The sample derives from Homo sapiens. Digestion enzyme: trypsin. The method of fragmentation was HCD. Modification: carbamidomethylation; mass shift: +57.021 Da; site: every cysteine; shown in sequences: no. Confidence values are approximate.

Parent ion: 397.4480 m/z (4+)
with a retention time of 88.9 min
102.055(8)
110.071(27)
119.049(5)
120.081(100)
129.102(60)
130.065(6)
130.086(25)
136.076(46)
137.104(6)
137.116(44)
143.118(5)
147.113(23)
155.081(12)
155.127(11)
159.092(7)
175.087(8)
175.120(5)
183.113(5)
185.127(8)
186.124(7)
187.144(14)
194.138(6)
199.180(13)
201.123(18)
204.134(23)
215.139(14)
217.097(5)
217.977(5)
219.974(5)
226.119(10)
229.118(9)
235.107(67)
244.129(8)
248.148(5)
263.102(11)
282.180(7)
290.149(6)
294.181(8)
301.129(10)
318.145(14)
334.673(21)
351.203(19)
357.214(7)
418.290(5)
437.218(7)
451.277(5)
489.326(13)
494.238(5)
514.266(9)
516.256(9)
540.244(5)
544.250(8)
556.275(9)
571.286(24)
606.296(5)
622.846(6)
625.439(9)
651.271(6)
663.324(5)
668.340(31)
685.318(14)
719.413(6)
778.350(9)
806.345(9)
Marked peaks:
147.11  y1
204.13  y2
351.20  y3
514.27  y4
571.29  y5
668.34  y6
334.67  y6²⁺
606.30  y10²⁺
229.12  b2
129.10  y1-H2O
130.09  y1-NH3
186.12  y2-H2O
201.12  a2
155.08  int PG
235.11  int N[Deamidated]F-CO
244.13  int DK
263.10  int N[Deamidated]F
301.13  int YH
318.15  int PGY
544.25  int DKYH
110.07  immonium H
120.08  immonium F
136.08  immonium Y
Call: IN[Deamidated]FDKYHPGYFGK
Assignment confidence: firm
Monoisotopic mass: 1585.7565 Da
Mass error: +4.0 ppm
Share of listed intensity explained: 63%
Backbone bonds with an ion: 8 of 12
Neutral mass: 1585.763 Da
Residues whose order the peaks leave open: I1-N2, D4-H7